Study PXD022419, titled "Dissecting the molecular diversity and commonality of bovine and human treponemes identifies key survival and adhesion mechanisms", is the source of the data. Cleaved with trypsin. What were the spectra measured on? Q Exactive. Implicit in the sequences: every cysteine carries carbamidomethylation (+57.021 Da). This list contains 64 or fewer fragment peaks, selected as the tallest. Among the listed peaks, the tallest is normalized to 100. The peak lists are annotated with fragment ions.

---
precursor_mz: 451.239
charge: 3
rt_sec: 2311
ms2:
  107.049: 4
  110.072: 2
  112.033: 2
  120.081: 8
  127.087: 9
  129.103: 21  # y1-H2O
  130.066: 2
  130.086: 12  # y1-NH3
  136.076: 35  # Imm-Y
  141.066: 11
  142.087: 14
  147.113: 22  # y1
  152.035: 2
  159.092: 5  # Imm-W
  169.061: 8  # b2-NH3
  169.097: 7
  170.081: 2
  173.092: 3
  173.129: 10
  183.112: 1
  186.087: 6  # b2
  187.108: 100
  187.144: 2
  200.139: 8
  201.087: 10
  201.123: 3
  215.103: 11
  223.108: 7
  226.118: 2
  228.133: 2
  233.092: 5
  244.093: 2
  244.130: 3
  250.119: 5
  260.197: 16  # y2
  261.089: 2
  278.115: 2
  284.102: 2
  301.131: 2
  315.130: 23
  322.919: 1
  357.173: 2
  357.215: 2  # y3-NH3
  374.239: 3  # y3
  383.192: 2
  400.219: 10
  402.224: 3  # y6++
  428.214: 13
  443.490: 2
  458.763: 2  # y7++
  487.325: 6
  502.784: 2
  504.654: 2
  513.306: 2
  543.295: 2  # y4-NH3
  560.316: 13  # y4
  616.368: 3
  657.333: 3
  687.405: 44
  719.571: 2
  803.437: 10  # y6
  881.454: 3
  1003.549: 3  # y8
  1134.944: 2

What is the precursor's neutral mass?
In daltons, 1350.695, from (m/z − 1.00728) × 3.

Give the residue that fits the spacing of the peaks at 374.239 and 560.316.
The gap amounts to 186.077; the matching residue is tryptophan (W) at residue mass 186.079.

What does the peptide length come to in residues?
It has 11 residues.

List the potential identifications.
1. ANYSLDKWNIK	confident, 99%